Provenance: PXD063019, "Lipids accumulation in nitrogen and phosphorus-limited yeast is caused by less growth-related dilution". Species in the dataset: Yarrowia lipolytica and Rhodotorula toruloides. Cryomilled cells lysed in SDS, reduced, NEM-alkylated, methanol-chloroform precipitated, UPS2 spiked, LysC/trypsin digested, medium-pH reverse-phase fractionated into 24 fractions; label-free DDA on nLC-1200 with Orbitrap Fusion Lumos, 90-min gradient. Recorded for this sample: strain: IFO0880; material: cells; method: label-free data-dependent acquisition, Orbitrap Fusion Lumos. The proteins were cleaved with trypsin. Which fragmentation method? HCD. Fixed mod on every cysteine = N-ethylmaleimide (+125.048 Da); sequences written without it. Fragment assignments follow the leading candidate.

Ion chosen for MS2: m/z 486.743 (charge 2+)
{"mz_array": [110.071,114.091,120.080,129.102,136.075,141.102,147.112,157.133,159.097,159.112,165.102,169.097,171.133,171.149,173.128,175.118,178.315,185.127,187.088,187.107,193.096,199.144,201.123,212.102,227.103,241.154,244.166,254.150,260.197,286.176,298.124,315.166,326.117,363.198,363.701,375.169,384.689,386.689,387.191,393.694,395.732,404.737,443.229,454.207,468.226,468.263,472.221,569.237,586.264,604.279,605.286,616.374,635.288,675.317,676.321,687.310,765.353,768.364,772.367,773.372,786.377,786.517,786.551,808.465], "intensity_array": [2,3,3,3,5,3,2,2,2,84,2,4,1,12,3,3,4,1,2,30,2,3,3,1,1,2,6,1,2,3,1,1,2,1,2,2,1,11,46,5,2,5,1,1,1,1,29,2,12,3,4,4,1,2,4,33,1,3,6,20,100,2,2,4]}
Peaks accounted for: 147.112 y1, 375.169 y2, 472.221 y3, 586.264 y4, 687.310 y5, 786.377 y6, 393.694 y6++, 443.229 y7++, 187.107 b2, 286.176 b3, 129.102 y1-H2O, 569.237 y4-NH3, 768.364 y6-H2O, 384.689 y6-H2O++, 169.097 b2-H2O, 159.112 a2, 171.149 internal VV-CO, 173.128 internal VT-CO, 199.144 internal VV, 201.123 internal VT, 212.102 internal NP, 298.124 internal PC-CO, 315.166 internal VTN, 326.117 internal PC
Best match: SVVTNPCK
ID confidence: 0.99
Share of listed intensity explained: 67%
Backbone bonds with an ion: 7 of 7
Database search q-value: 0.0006
Neutral mass: 971.471 Da
Stretches of unproven order: none